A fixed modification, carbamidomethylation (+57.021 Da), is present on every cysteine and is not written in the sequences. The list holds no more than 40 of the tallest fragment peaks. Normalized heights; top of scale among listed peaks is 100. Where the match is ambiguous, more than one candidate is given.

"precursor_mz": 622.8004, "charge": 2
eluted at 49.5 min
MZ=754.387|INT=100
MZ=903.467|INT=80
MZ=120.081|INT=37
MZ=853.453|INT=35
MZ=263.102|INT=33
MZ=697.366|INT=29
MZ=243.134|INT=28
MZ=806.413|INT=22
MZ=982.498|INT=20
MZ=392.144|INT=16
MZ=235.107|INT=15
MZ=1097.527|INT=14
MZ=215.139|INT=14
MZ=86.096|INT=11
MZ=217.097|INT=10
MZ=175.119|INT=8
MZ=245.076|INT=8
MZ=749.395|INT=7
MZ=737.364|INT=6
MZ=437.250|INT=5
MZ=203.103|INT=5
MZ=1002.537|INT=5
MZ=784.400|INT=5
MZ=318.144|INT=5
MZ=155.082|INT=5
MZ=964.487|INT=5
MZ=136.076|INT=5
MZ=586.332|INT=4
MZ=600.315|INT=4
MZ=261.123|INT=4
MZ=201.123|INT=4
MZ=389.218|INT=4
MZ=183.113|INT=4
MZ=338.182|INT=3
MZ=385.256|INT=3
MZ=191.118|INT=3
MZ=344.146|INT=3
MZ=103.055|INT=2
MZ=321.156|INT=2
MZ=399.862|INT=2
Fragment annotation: 754.387 -> y6, 120.081 -> imm. F, 853.453 -> y7, 263.102 -> b2, 697.366 -> y5, 982.498 -> y8, 392.144 -> b3, 235.107 -> a2, 1097.527 -> y9, 175.119 -> y1, 245.076 -> DE internal, 737.364 -> y6-NH3, 437.250 -> y3, 318.144 -> GPY internal, 155.082 -> GP internal, 964.487 -> y8-H2O, 136.076 -> imm. Y, 600.315 -> y4, 261.123 -> PY internal, 338.182 -> y2, 344.146 -> DEV internal, 321.156 -> y2-NH3
Possible identities:
#1 FDEVGPYVYR, probability 0.99
PTMs: none; Calculated mass: 1243.5873 Da; Share of listed intensity explained: 63%; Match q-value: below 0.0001; Observed mass: 1243.586 Da
Probably co-isolated: LEVPGYSNPIR, charge 2, m/z 622.83; its peaks: 243.134 -> b2, 385.256 -> y3, 586.332 -> y5, 749.395 -> y6, 806.413 -> y7, 903.467 -> y8, 1002.537 -> y9

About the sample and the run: Derived from Schistosoma mansoni. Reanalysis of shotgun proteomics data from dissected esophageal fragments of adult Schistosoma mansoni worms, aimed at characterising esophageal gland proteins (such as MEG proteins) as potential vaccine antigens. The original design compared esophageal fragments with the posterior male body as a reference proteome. Sample conditions: material: esophageal fragment of adult worm; time: adult, 45 days after mouse infection. Digestion: trypsin. The instrument in this experiment was Q Exactive HF.